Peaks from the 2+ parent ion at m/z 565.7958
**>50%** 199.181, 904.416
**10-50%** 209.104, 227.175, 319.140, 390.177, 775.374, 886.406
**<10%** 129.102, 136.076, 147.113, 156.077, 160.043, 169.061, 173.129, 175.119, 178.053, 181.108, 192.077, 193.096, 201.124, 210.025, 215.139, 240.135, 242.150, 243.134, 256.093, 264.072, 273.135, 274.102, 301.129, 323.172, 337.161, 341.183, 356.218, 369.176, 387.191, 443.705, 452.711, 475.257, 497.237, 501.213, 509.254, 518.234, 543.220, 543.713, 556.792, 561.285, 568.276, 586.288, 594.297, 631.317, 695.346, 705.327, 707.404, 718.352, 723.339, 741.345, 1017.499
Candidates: {"LIEGSLQAHY": 0.99}
Elemental formula: C51H79N13O16
Precursor error: +0.2 ppm
Bond coverage: 9 of 9
Organism: Dictyostelium discoideum
Precursor neutral mass: 1129.577 Da
Residues the ladder does not order: none
Matched peaks: 199.181 a2, 904.416 y8, 227.175 b2, 319.140 y2, 775.374 y7, 390.177 y3, 886.406 y8-H2O, 209.104 AH internal, 136.076 imm Y, 518.234 y4, 356.218 b3, 631.317 y5, 1017.499 y9, 452.711 y8²⁺, 301.129 y2-H2O, 215.139 IE-CO internal, 243.134 IE internal, 718.352 y6, 274.102 EGS internal, 509.254 y9²⁺, 173.129 SL-CO internal, 556.792 prec-H2O²⁺, 256.093 EGS-H2O internal, 501.213 y4-NH3, 201.124 SL internal, 242.150 LQ internal, 443.705 y8-H2O²⁺, 337.161 QAH internal, 181.108 AH-CO internal, 475.257 b9²⁺

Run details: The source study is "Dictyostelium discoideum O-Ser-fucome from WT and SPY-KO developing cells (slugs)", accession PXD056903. Organism(s): Dictyostelium discoideum. Conditions of this sample: strain: AX3; genotype: wild type; treatment: immunoprecipitation with anti-O-Ser-fucose antibody; extract: anti-FOS immunoprecipitate. enzyme=trypsin. The peptide ions were fragmented by HCD; the mass spectrometer was Q Exactive Plus.